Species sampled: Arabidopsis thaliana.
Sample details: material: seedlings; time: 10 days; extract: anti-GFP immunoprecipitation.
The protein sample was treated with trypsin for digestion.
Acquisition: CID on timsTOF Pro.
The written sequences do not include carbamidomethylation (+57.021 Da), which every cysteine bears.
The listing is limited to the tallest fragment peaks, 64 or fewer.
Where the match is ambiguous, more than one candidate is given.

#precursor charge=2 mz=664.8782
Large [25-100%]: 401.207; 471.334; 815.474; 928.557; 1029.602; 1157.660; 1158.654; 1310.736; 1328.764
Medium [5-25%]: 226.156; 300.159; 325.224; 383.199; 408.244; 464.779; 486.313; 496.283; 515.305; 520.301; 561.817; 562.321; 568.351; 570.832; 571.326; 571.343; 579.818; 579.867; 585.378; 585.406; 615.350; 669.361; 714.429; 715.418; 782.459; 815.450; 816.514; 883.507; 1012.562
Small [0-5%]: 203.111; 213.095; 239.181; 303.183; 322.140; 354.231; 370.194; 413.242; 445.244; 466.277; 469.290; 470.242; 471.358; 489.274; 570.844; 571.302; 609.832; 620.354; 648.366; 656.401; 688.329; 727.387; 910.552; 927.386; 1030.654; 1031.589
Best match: AVETLTENPKVK (prob. 99%)
Calculated monoisotopic mass: 1327.7347 Da
Bond coverage: 7 of 11
Observed mass: 1327.742 Da
Cleavage: one end was not made by the enzyme
Stretches of unproven order: A1-V2, P9-K12
Peak annotations: 471.334 -> y4, 585.378 -> y5 +N, 714.429 -> y6 +E, 815.474 -> y7 +T, 408.244 -> y7^2, 928.557 -> y8 +L, 464.779 -> y8^2, 1029.602 -> y9 +T, 515.305 -> y9^2, 1158.654 -> y10 +E, 300.159 -> b3 +AVE, 401.207 -> b4 +T, 615.350 -> b6 +LT, 568.351 -> y5-17, 910.552 -> y8-18, 620.354 -> y11-18^2, 383.199 -> b4-18, 496.283 -> b5-18, 226.156 -> internal-PK, 325.224 -> internal-PKV